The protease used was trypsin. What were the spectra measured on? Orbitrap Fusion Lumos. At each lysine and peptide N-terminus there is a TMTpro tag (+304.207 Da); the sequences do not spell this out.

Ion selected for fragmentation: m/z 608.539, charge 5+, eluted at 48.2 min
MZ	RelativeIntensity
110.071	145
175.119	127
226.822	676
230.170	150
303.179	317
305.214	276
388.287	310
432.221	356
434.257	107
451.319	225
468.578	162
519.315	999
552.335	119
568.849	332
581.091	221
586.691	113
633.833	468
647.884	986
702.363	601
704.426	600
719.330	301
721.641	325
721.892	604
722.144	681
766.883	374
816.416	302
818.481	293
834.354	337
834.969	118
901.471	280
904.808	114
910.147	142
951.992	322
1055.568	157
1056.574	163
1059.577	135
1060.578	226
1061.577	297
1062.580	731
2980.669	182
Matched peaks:
175.119  y(1)
303.179  y(2)
432.221  y(3)
719.330  y(6)
834.354  y(7)
633.833  y(8)²⁺
702.363  y(9)²⁺
468.578  y(9)³⁺
766.883  y(10)²⁺
816.416  y(11)²⁺
901.471  y(13)²⁺
951.992  y(14)²⁺
434.257  b(1)
519.315  b(4)²⁺
568.849  b(5)²⁺
647.884  b(7)²⁺
704.426  b(8)²⁺
818.481  b(10)²⁺
110.071  immonium H
305.214  whole tag
Putative peptide: ENGKVTGIVEHKDATDEQR (confident, 99%)
Modified residues: only the fixed ones
Calculated mass: 3037.6614 Da
Explained intensity: 57%
Cleavages seen: 14 of 18
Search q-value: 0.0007
Order not shown by the fragments: N2-K4, A14-D16